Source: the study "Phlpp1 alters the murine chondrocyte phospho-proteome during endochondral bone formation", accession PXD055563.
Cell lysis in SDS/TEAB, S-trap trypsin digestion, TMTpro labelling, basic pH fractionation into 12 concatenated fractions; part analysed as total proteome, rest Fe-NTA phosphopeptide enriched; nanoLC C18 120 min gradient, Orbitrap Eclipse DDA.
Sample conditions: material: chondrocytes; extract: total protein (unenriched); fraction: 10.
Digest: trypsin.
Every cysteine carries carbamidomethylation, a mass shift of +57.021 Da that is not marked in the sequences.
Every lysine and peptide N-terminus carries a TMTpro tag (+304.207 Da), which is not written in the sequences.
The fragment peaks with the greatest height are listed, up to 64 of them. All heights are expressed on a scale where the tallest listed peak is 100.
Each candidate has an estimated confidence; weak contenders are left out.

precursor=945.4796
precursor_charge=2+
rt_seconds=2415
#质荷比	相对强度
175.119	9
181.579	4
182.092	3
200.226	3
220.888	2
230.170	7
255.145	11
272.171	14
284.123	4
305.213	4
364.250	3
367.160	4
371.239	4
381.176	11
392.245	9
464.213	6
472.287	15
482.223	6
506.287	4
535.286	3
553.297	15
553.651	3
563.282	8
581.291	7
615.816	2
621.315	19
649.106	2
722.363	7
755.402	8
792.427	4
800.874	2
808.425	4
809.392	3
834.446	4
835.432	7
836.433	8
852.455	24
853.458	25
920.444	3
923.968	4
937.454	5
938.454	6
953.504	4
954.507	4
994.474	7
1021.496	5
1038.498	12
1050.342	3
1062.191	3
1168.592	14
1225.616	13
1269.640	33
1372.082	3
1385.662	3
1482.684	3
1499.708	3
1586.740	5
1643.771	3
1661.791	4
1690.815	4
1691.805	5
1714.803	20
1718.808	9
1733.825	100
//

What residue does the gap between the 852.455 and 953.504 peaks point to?
With a residue mass of 101.048, threonine (T) matches the gap of 101.049.

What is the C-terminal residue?
R, arginine.

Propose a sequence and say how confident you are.
SNDTSQTPPGETVPR
Confidence in the match: near certain, 99%
Alternatives: none close

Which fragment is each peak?
175.12 y1
255.15 y2-NH3
272.17 y2
284.12 internal PGE
305.21 tag ion
364.25 a1
371.24 y3
381.18 internal PPGE
392.25 b1
472.29 y4
482.22 internal PPGET
506.29 b2
581.29 internal PPGETV
621.32 b3
722.36 b4
755.40 y7
809.39 b5
834.45 y8-H2O
835.43 y8-NH3
852.46 y8
853.46 y8 isotope
937.45 b6
953.50 y9
954.51 y9 isotope
1038.50 b7
1168.59 y11
1269.64 y12

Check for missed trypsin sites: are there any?
No missed cleavages.

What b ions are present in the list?
b1, b2, b3, b4, b5, b6 and b7.